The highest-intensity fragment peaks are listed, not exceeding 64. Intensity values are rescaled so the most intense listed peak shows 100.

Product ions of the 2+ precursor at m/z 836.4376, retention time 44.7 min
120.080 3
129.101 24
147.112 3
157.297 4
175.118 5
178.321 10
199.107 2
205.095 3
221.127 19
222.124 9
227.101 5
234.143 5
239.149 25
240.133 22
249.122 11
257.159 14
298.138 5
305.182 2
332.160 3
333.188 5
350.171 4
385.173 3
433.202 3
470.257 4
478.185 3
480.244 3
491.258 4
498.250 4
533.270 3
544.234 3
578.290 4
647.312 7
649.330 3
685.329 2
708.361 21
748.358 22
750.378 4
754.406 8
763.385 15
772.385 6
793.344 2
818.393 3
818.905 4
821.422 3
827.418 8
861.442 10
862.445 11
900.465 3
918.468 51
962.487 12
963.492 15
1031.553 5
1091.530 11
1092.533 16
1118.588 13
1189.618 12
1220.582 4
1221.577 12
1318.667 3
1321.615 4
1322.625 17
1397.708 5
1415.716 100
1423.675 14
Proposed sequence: KQPEASLPATASWASK [99%]
PTMs: none
Molecular formula: C74H118N20O24
Calculated monoisotopic mass: 1670.8628 Da
Precursor mass error: -1.3 ppm
Explained intensity: 59%
Backbone bonds with an ion: 15 of 15
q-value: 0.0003
Precursor neutral mass: 1670.861 Da
Order not shown by the fragments: none
Marked peaks:
120.080 3 unassigned
129.101 24 y1-H2O
147.112 3 y1
157.297 4 unassigned
175.118 5 unassigned
178.321 10 unassigned
199.107 2 int PE-CO
205.095 3 unassigned
221.127 19 unassigned
222.124 9 unassigned
227.101 5 int PE
234.143 5 y2
239.149 25 b2-H2O
240.133 22 b2-NH3
249.122 11 unassigned
257.159 14 b2
298.138 5 int PEA
305.182 2 y3
332.160 3 unassigned
333.188 5 unassigned
350.171 4 unassigned
385.173 3 int PEAS
433.202 3 unassigned
470.257 4 unassigned
478.185 3 unassigned
480.244 3 unassigned
491.258 4 y4
498.250 4 unassigned
533.270 3 unassigned
544.234 3 unassigned
578.290 4 y5
647.312 7 unassigned
649.330 3 y6
685.329 2 unassigned
708.361 21 y14++
748.358 22 unassigned
750.378 4 y7
754.406 8 b7
763.385 15 b15++
772.385 6 y15++
793.344 2 unassigned
818.393 3 unassigned
818.905 4 unassigned
821.422 3 y8
827.418 8 p-H2O++
861.442 10 unassigned
862.445 11 unassigned
900.465 3 y9-H2O
918.468 51 y9
962.487 12 unassigned
963.492 15 unassigned
1031.553 5 y10
1091.530 11 unassigned
1092.533 16 unassigned
1118.588 13 y11
1189.618 12 y12
1220.582 4 unassigned
1221.577 12 unassigned
1318.667 3 y13
1321.615 4 unassigned
1322.625 17 unassigned
1397.708 5 y14-H2O
1415.716 100 y14
1423.675 14 unassigned

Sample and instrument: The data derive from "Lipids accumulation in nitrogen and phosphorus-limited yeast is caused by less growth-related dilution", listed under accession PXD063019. The study's record names Yarrowia lipolytica and Rhodotorula toruloides. Experimental condition: strain: IFO0880; material: cells; method: label-free data-dependent acquisition, Orbitrap Fusion Lumos. Protein cleavage by trypsin. Method used for fragmentation: HCD.